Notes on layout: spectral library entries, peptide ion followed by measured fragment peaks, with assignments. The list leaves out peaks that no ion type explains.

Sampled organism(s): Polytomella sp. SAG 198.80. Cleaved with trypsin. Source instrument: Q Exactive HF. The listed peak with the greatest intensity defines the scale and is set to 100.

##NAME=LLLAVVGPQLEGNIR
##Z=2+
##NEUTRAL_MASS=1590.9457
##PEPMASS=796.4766
m/z, int, label
175.118, 2, y1
199.179, 2, a2
215.138, 2, int. LE-CO
227.174, 5, b2
243.132, 2, int. LE
284.194, 3, int. LAV
298.210, 2, int. LLA
340.257, 5, b3
397.279, 5, int. LLAV
411.292, 5, b4
459.264, 4, y4
463.752, 2, y8++
588.311, 5, y5
701.392, 3, y6
926.500, 38, y8
983.520, 100, y9
1082.587, 69, y10
1181.655, 27, y11
1252.689, 27, y12
Assignment confidence: 0.99